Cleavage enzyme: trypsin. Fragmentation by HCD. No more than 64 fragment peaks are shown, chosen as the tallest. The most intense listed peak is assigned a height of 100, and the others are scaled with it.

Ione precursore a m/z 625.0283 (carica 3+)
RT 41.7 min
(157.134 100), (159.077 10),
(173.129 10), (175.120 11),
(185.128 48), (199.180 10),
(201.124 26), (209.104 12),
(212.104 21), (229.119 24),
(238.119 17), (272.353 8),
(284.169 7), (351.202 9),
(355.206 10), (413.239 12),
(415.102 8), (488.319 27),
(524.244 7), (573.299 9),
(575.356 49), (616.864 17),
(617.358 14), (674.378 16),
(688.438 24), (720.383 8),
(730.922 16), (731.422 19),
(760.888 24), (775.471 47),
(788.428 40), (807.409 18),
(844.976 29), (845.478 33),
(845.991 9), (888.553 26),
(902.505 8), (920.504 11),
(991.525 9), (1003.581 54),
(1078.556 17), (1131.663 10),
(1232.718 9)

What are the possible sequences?
ALIDIDTKDLSLSSILR
Posterior probability: 99%

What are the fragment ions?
{"157.134": "a2", "173.129": "int(LS-CO)", "175.120": "y1", "185.128": "b2", "201.124": "int(LS)", "229.119": "int(ID)", "413.239": "b4", "488.319": "y4", "575.356": "y5", "616.864": "y11++", "674.378": "y12++", "688.438": "y6", "730.922": "y13++", "731.422": "y13++ M+1", "775.471": "y7", "788.428": "y14++", "844.976": "y15++", "845.478": "y15++ M+1", "888.553": "y8", "1003.581": "y9", "1131.663": "y10", "1232.718": "y11"}